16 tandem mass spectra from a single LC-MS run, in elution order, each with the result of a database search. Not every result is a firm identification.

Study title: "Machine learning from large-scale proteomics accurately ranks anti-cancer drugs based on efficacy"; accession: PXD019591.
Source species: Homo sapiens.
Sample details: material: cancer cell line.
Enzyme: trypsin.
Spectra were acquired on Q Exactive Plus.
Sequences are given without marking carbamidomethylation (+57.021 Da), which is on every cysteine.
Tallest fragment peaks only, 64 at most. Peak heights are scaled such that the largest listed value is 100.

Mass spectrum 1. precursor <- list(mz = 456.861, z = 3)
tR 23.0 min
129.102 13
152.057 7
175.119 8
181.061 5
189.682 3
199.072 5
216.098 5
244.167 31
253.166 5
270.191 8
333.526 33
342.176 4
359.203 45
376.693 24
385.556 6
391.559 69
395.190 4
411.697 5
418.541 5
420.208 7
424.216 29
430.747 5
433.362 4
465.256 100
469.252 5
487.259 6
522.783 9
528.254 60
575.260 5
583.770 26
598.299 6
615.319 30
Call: SQS[+79.9663]FSHQQPSR
Probability: 90%
Other possibilities: SQSFS[+79.9663]HQQPSR (prob. 5%)
Elemental formula: C53H82N19O22P; Measured neutral mass: 1367.561 Da
Interpreted peaks for the leading candidate:
129.102 13 [?]
152.057 7 [?]
175.119 8 [y1]
181.061 5 [?]
189.682 3 [?]
199.072 5 [b2-17]
216.098 5 [b2]
244.167 31 [?]
253.166 5 [?]
270.191 8 [?]
333.526 33 [?]
342.176 4 [y3-17]
359.203 45 [y3]
376.693 24 [y6(2+)]
385.556 6 [?]
391.559 69 [?]
395.190 4 [?]
411.697 5 [y7-17(2+)]
418.541 5 [?]
420.208 7 [y7(2+)]
424.216 29 [?]
430.747 5 [?]
433.362 4 [?]
465.256 100 [?]
469.252 5 [y4-18]
487.259 6 [y4]
522.783 9 [?]
528.254 60 [y9-98(2+)]
575.260 5 [?]
583.770 26 [?]
598.299 6 [y5-17]
615.319 30 [y5]

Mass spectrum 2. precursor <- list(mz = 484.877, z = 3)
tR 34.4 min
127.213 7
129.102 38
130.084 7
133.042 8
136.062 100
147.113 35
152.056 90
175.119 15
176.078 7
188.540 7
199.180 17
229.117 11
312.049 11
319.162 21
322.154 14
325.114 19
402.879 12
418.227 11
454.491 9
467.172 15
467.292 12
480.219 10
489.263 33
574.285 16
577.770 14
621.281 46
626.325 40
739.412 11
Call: LDSS[+79.9663]ACLHAVGDK
Probability: 50%
Other possibilities: LDS[+79.9663]SACLHAVGDK (prob. 45%)
Measured neutral mass: 1451.609 Da
Interpreted peaks for the leading candidate:
127.213 7 [?]
129.102 38 [y1-18]
130.084 7 [y1-17]
133.042 8 [imm C(cam)]
136.062 100 [?]
147.113 35 [y1]
152.056 90 [?]
175.119 15 [?]
176.078 7 [?]
188.540 7 [?]
199.180 17 [?]
229.117 11 [b2]
312.049 11 [?]
319.162 21 [y3]
322.154 14 [?]
325.114 19 [?]
402.879 12 [?]
418.227 11 [y4]
454.491 9 [?]
467.172 15 [?]
467.292 12 [?]
480.219 10 [?]
489.263 33 [y5]
574.285 16 [?]
577.770 14 [?]
621.281 46 [y12-98(2+)]
626.325 40 [y6]
739.412 11 [y7]

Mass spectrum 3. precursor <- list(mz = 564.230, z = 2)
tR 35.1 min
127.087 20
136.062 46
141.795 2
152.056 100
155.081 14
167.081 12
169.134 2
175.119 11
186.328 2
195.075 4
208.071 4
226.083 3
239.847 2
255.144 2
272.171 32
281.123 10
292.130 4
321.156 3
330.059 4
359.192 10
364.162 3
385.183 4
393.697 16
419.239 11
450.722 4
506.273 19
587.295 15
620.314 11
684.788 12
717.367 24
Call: ENS[+79.9663]PNSFPR
Probability: 99%
Elemental formula: C44H67N14O19P; Measured neutral mass: 1126.445 Da
Interpreted peaks:
127.087 20 [?]
136.062 46 [?]
141.795 2 [?]
152.056 100 [?]
155.081 14 [?]
167.081 12 [?]
169.134 2 [?]
175.119 11 [y1]
186.328 2 [?]
195.075 4 [?]
208.071 4 [?]
226.083 3 [b2-18]
239.847 2 [?]
255.144 2 [y2-17]
272.171 32 [y2]
281.123 10 [?]
292.130 4 [?]
321.156 3 [?]
330.059 4 [?]
359.192 10 [?]
364.162 3 [?]
385.183 4 [?]
393.697 16 [y7-98(2+)]
419.239 11 [y3]
450.722 4 [y8-98(2+)]
506.273 19 [y4]
587.295 15 [?]
620.314 11 [y5]
684.788 12 [?]
717.367 24 [y6]

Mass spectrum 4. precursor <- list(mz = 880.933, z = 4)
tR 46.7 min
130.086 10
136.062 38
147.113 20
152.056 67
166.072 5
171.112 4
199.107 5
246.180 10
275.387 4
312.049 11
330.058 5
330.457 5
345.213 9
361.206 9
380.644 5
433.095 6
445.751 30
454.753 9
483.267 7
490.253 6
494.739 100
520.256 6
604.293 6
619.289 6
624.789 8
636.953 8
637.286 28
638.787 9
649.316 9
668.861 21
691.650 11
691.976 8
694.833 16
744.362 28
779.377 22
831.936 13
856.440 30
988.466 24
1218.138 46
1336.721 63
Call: VASRS[+79.9663]PART[+79.9663]PPASLYHGYLPENGVLRPEPTK
Probability: 45%
Other possibilities: VAS[+79.9663]RSPART[+79.9663]PPASLYHGYLPENGVLRPEPTK (prob. 10%)
Measured neutral mass: 3519.703 Da
Interpreted peaks for the leading candidate:
130.086 10 [y1-17]
136.062 38 [?]
147.113 20 [y1]
152.056 67 [?]
166.072 5 [?]
171.112 4 [b2]
199.107 5 [internal PT]
246.180 10 [?]
275.387 4 [?]
312.049 11 [?]
330.058 5 [?]
330.457 5 [?]
345.213 9 [y3]
361.206 9 [?]
380.644 5 [?]
433.095 6 [?]
445.751 30 [?]
454.753 9 [?]
483.267 7 [b5-98]
490.253 6 [?]
494.739 100 [b9-98(2+)]
520.256 6 [?]
604.293 6 [?]
619.289 6 [?]
624.789 8 [?]
636.953 8 [b17(3+)]
637.286 28 [?]
638.787 9 [?]
649.316 9 [?]
668.861 21 [y12(2+)]
691.650 11 [?]
691.976 8 [?]
694.833 16 [?]
744.362 28 [?]
779.377 22 [?]
831.936 13 [?]
856.440 30 [precursor-98(4+)]
988.466 24 [b9-98]
1218.138 46 [y22(2+)]
1336.721 63 [y12]

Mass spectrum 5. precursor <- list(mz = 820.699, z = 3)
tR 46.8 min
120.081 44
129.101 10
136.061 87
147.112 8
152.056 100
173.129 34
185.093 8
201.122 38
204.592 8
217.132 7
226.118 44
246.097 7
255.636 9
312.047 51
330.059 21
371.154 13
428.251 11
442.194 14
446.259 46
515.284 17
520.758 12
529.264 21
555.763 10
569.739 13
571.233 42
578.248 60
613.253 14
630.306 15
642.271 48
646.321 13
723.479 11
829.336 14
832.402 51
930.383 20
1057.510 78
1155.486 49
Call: SLFTSQPSGEAEAPQTTDS[+79.9663]PTTK
Probability: 90%
Elemental formula: C100H159N26O44P; Measured neutral mass: 2459.075 Da
Interpreted peaks:
120.081 44 [imm F]
129.101 10 [y1-18]
136.061 87 [?]
147.112 8 [y1]
152.056 100 [?]
173.129 34 [a2]
185.093 8 [internal PS]
201.122 38 [b2]
204.592 8 [?]
217.132 7 [?]
226.118 44 [internal QP]
246.097 7 [?]
255.636 9 [?]
312.047 51 [?]
330.059 21 [?]
371.154 13 [internal PSGE]
428.251 11 [y4-18]
442.194 14 [internal PSGEA]
446.259 46 [y4]
515.284 17 [y5-98]
520.758 12 [?]
529.264 21 [y10-98(2+)]
555.763 10 [?]
569.739 13 [y10-17(2+)]
571.233 42 [internal PSGEAE]
578.248 60 [y10(2+)]
613.253 14 [y5]
630.306 15 [y6-98]
642.271 48 [?]
646.321 13 [b6-18]
723.479 11 [?]
829.336 14 [y7]
832.402 51 [y8-98]
930.383 20 [y8]
1057.510 78 [y10-98]
1155.486 49 [y10]

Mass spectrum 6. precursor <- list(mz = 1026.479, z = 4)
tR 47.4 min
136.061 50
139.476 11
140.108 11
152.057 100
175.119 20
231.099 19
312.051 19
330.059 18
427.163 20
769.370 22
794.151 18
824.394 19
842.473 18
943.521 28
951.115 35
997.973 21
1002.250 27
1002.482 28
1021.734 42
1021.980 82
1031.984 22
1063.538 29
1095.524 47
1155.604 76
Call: ETMTIENPKLEDTAGDTGHSSLEAPRS[+79.9663]PDTLAPVASER
Probability: 40%
Other possibilities: ETMTIENPKLEDTAGDTGHSS[+79.9663]LEAPRSPDTLAPVASER (prob. 5%); ETMTIENPKLEDTAGDTGHS[+79.9663]SLEAPRSPDTLAPVASER (prob. 5%)
Measured neutral mass: 4101.887 Da
Interpreted peaks for the leading candidate:
136.061 50 [?]
139.476 11 [?]
140.108 11 [?]
152.057 100 [?]
175.119 20 [y1]
231.099 19 [b2]
312.051 19 [?]
330.059 18 [?]
427.163 20 [?]
769.370 22 [?]
794.151 18 [?]
824.394 19 [?]
842.473 18 [y8]
943.521 28 [y9]
951.115 35 [?]
997.973 21 [?]
1002.250 27 [?]
1002.482 28 [?]
1021.734 42 [?]
1021.980 82 [precursor-18(4+)]
1031.984 22 [y19(2+)]
1063.538 29 [?]
1095.524 47 [y31(3+)]
1155.604 76 [y11]

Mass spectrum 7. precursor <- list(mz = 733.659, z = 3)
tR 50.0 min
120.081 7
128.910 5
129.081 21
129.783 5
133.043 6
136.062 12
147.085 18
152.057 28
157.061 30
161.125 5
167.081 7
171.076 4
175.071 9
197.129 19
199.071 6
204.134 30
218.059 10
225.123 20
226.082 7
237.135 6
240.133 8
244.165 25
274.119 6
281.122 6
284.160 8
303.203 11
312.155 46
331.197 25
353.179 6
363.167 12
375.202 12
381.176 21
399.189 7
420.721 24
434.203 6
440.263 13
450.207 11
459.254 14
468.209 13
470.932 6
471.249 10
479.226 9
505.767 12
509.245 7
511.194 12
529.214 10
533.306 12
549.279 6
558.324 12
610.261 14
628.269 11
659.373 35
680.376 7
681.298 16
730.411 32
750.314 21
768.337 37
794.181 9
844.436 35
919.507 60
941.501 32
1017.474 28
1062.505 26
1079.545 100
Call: [-17.0265]-QISSSSTGCLSS[+79.9663]PNATVQSPK
Probability: 90%
Elemental formula: C86H144N25O38PS; Measured neutral mass: 2197.955 Da
Interpreted peaks:
120.081 7 [?]
128.910 5 [?]
129.081 21 [?]
129.783 5 [?]
133.043 6 [imm C(cam)]
136.062 12 [?]
147.085 18 [?]
152.057 28 [?]
157.061 30 [?]
161.125 5 [?]
167.081 7 [?]
171.076 4 [?]
175.071 9 [?]
197.129 19 [a2]
199.071 6 [?]
204.134 30 [?]
218.059 10 [?]
225.123 20 [b2]
226.082 7 [?]
237.135 6 [?]
240.133 8 [?]
244.165 25 [y2]
274.119 6 [?]
281.122 6 [?]
284.160 8 [a3]
303.203 11 [?]
312.155 46 [b3]
331.197 25 [y3]
353.179 6 [?]
363.167 12 [?]
375.202 12 [?]
381.176 21 [b4-18]
399.189 7 [b4]
420.721 24 [?]
434.203 6 [?]
440.263 13 [?]
450.207 11 [?]
459.254 14 [y4]
468.209 13 [b5-18]
470.932 6 [?]
471.249 10 [y9(2+)]
479.226 9 [?]
505.767 12 [y10-98(2+)]
509.245 7 [?]
511.194 12 [?]
529.214 10 [?]
533.306 12 [?]
549.279 6 [y11-98(2+)]
558.324 12 [y5]
610.261 14 [?]
628.269 11 [?]
659.373 35 [y6]
680.376 7 [?]
681.298 16 [?]
730.411 32 [y7]
750.314 21 [?]
768.337 37 [?]
794.181 9 [?]
844.436 35 [?]
919.507 60 [?]
941.501 32 [y9]
1017.474 28 [?]
1062.505 26 [?]
1079.545 100 [?]

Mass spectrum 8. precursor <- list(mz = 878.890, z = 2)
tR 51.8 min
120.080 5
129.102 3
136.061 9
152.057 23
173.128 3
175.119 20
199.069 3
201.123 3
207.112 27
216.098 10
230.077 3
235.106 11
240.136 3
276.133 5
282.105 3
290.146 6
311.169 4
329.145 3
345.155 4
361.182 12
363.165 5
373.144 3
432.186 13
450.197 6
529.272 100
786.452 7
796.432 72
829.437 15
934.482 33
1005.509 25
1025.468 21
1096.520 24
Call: SFQSLACS[+79.9663]PGLPAADR
Probability: 99%
Elemental formula: C71H114N21O27PS; Measured neutral mass: 1755.765 Da
Interpreted peaks:
120.080 5 [imm F]
129.102 3 [?]
136.061 9 [?]
152.057 23 [?]
173.128 3 [internal SL-28]
175.119 20 [y1]
199.069 3 [?]
201.123 3 [internal SL]
207.112 27 [a2]
216.098 10 [internal QS]
230.077 3 [?]
235.106 11 [b2]
240.136 3 [internal PAA]
276.133 5 [internal FQ]
282.105 3 [?]
290.146 6 [y2]
311.169 4 [?]
329.145 3 [?]
345.155 4 [b3-18]
361.182 12 [y3]
363.165 5 [b3]
373.144 3 [?]
432.186 13 [b4-18]
450.197 6 [b4]
529.272 100 [y5]
786.452 7 [?]
796.432 72 [y8]
829.437 15 [?]
934.482 33 [?]
1005.509 25 [?]
1025.468 21 [?]
1096.520 24 [y11-98]

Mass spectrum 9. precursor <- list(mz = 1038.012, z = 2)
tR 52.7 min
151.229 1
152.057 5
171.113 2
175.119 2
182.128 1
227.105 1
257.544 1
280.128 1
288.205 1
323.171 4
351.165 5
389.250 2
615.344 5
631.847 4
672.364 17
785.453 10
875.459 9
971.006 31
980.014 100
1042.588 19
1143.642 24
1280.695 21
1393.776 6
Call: QVS[+79.9663]ASELHTSGILGPETLR
Probability: 55%
Other possibilities: QVSAS[+79.9663]ELHTSGILGPETLR (prob. 45%)
Measured neutral mass: 2074.009 Da
Interpreted peaks for the leading candidate:
151.229 1 [?]
152.057 5 [?]
171.113 2 [internal GI]
175.119 2 [y1]
182.128 1 [?]
227.105 1 [?]
257.544 1 [?]
280.128 1 [?]
288.205 1 [y2]
323.171 4 [?]
351.165 5 [?]
389.250 2 [y3]
615.344 5 [y5]
631.847 4 [y12-18(2+)]
672.364 17 [y6]
785.453 10 [y7]
875.459 9 [y17-98(2+)]
971.006 31 [?]
980.014 100 [?]
1042.588 19 [y10]
1143.642 24 [y11]
1280.695 21 [y12]
1393.776 6 [y13]

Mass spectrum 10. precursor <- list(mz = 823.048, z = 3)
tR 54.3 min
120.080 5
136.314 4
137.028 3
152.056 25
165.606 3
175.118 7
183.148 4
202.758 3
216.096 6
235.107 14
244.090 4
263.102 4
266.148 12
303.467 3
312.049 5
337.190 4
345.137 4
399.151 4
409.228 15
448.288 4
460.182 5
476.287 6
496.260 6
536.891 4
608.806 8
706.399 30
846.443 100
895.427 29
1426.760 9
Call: DFTNEAPPAPLPDAS[+79.9663]ASPLSPHR
Probability: 80%
Other possibilities: DFTNEAPPAPLPDASAS[+79.9663]PLSPHR (prob. 5%)
Measured neutral mass: 2466.122 Da
Interpreted peaks for the leading candidate:
120.080 5 [imm F]
136.314 4 [?]
137.028 3 [?]
152.056 25 [?]
165.606 3 [?]
175.118 7 [y1]
183.148 4 [?]
202.758 3 [?]
216.096 6 [internal TN]
235.107 14 [a2]
244.090 4 [internal NE]
263.102 4 [b2]
266.148 12 [internal APP]
303.467 3 [?]
312.049 5 [?]
337.190 4 [?]
345.137 4 [internal TNE]
399.151 4 [?]
409.228 15 [y3]
448.288 4 [?]
460.182 5 [b4-18]
476.287 6 [internal PPAPL]
496.260 6 [y4]
536.891 4 [?]
608.806 8 [y12-98(2+)]
706.399 30 [y6]
846.443 100 [y8-18]
895.427 29 [y17(2+)]
1426.760 9 [?]

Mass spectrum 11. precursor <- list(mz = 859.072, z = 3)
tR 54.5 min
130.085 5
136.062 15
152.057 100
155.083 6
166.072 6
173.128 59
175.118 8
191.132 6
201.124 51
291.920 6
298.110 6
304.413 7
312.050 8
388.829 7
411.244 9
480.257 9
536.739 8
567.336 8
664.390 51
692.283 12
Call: SLLGLDSGELQSGPESSSS[+79.9663]PGVHVR
Probability: 30%
Other possibilities: SLLGLDSGELQSGPES[+79.9663]SSSPGVHVR (prob. 5%); SLLGLDSGELQSGPESS[+79.9663]SSPGVHVR (prob. 5%); SLLGLDSGELQSGPESSS[+79.9663]SPGVHVR (prob. 5%)
Measured neutral mass: 2574.194 Da
Interpreted peaks for the leading candidate:
130.085 5 [?]
136.062 15 [?]
152.057 100 [?]
155.083 6 [internal GP]
166.072 6 [?]
173.128 59 [a2]
175.118 8 [y1]
191.132 6 [?]
201.124 51 [b2]
291.920 6 [?]
298.110 6 [?]
304.413 7 [?]
312.050 8 [?]
388.829 7 [?]
411.244 9 [y3]
480.257 9 [?]
536.739 8 [?]
567.336 8 [y5]
664.390 51 [y6]
692.283 12 [?]

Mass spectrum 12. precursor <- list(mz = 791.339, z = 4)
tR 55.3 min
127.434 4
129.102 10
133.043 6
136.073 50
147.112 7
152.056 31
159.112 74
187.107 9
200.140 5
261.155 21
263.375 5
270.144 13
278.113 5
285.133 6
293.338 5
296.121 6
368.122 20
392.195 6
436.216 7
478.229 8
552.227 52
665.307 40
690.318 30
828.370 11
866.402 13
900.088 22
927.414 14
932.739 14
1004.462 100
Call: SVT[+79.9663]PDSLGHT[+79.9663]PPARGEEELSNYICMGGK
Probability: 40%
Other possibilities: SVT[+79.9663]PDS[+79.9663]LGHTPPARGEEELSNYICMGGK (prob. 30%); S[+79.9663]VTPDSLGHT[+79.9663]PPARGEEELSNYICMGGK (prob. 5%)
Measured neutral mass: 3161.327 Da
Interpreted peaks for the leading candidate:
127.434 4 [?]
129.102 10 [y1-18]
133.043 6 [imm C(cam)]
136.073 50 [imm Y]
147.112 7 [y1]
152.056 31 [?]
159.112 74 [a2]
187.107 9 [b2]
200.140 5 [?]
261.155 21 [y3]
263.375 5 [?]
270.144 13 [b3-98]
278.113 5 [internal NY]
285.133 6 [?]
293.338 5 [?]
296.121 6 [?]
368.122 20 [b3]
392.195 6 [y4]
436.216 7 [?]
478.229 8 [internal LSNY]
552.227 52 [y5]
665.307 40 [y6]
690.318 30 [?]
828.370 11 [y7]
866.402 13 [?]
900.088 22 [?]
927.414 14 [?]
932.739 14 [?]
1004.462 100 [y18(2+)]

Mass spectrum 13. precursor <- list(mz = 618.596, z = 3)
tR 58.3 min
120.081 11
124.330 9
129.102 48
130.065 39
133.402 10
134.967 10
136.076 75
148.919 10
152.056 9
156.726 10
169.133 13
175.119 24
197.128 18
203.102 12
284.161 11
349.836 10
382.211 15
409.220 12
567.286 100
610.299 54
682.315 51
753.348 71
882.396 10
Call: SWAS[+79.9663]PVYTEADGTFSR
Probability: 45%
Other possibilities: S[+79.9663]WASPVYTEADGTFSR (prob. 40%)
Measured neutral mass: 1852.766 Da
Interpreted peaks for the leading candidate:
120.081 11 [imm F]
124.330 9 [?]
129.102 48 [?]
130.065 39 [?]
133.402 10 [?]
134.967 10 [?]
136.076 75 [imm Y]
148.919 10 [?]
152.056 9 [?]
156.726 10 [?]
169.133 13 [internal PV-28]
175.119 24 [y1]
197.128 18 [internal PV]
203.102 12 [?]
284.161 11 [?]
349.836 10 [?]
382.211 15 [?]
409.220 12 [y3]
567.286 100 [y5]
610.299 54 [b6-98]
682.315 51 [y6]
753.348 71 [y7]
882.396 10 [y8]

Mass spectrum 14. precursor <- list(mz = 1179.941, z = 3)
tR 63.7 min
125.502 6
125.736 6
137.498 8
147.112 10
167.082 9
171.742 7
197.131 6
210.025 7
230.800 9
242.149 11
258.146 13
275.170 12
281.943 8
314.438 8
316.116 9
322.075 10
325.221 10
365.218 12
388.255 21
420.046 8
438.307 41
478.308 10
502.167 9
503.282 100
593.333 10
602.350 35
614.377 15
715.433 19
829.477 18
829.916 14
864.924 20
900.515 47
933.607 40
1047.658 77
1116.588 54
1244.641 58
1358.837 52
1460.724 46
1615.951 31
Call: KPVLPALTINPTIAEGPS[+79.9663]PTSEGASEANLVDLQK
Probability: 95%
Elemental formula: C152H254N39O55P; Measured neutral mass: 3536.801 Da
Interpreted peaks:
125.502 6 [?]
125.736 6 [?]
137.498 8 [?]
147.112 10 [y1]
167.082 9 [?]
171.742 7 [?]
197.131 6 [?]
210.025 7 [?]
230.800 9 [?]
242.149 11 [internal LQ]
258.146 13 [y2-17]
275.170 12 [y2]
281.943 8 [?]
314.438 8 [?]
316.116 9 [?]
322.075 10 [?]
325.221 10 [b3]
365.218 12 [?]
388.255 21 [y3]
420.046 8 [?]
438.307 41 [b4]
478.308 10 [?]
502.167 9 [?]
503.282 100 [y4]
593.333 10 [?]
602.350 35 [y5]
614.377 15 [b12-18(2+)]
715.433 19 [y6]
829.477 18 [y7]
829.916 14 [y16(2+)]
864.924 20 [?]
900.515 47 [y8]
933.607 40 [b9]
1047.658 77 [b10]
1116.588 54 [y10]
1244.641 58 [y12]
1358.837 52 [b13]
1460.724 46 [y14]
1615.951 31 [b16]

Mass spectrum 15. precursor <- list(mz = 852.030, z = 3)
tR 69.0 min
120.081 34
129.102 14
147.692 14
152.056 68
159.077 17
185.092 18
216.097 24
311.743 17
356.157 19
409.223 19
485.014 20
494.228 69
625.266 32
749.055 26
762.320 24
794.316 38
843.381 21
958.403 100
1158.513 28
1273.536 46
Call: ASSQVLSES[+79.9663]PSQDSLDAFMSEMK
Probability: 50%
Other possibilities: ASS[+79.9663]QVLSESPSQDSLDAFMSEMK (prob. 20%); ASSQVLS[+79.9663]ESPSQDSLDAFMSEMK (prob. 15%)
Measured neutral mass: 2553.068 Da
Interpreted peaks for the leading candidate:
120.081 34 [imm F]
129.102 14 [y1-18]
147.692 14 [?]
152.056 68 [?]
159.077 17 [b2]
185.092 18 [internal PS]
216.097 24 [internal SQ]
311.743 17 [?]
356.157 19 [b4-18]
409.223 19 [?]
485.014 20 [?]
494.228 69 [y4]
625.266 32 [y5]
749.055 26 [?]
762.320 24 [?]
794.316 38 [?]
843.381 21 [y7]
958.403 100 [y8]
1158.513 28 [y10]
1273.536 46 [y11]

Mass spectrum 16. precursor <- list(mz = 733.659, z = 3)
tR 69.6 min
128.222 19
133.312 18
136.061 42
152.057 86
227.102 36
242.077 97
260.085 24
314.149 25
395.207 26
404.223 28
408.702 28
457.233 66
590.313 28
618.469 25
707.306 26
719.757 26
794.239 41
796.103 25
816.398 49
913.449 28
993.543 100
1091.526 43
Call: S[+79.9663]PFEIIS[+79.9663]PPASPPEMVGQR
Probability: 40%
Other possibilities: S[+79.9663]PFEIISPPAS[+79.9663]PPEMVGQR (prob. 15%); SPFEIIS[+79.9663]PPAS[+79.9663]PPEMVGQR (prob. 5%)
Measured neutral mass: 2197.955 Da
Interpreted peaks for the leading candidate:
128.222 19 [?]
133.312 18 [?]
136.061 42 [?]
152.057 86 [?]
227.102 36 [?]
242.077 97 [?]
260.085 24 [?]
314.149 25 [b3-98]
395.207 26 [?]
404.223 28 [?]
408.702 28 [y7(2+)]
457.233 66 [y8(2+)]
590.313 28 [y5]
618.469 25 [?]
707.306 26 [?]
719.757 26 [?]
794.239 41 [?]
796.103 25 [?]
816.398 49 [y7]
913.449 28 [y8]
993.543 100 [?]
1091.526 43 [?]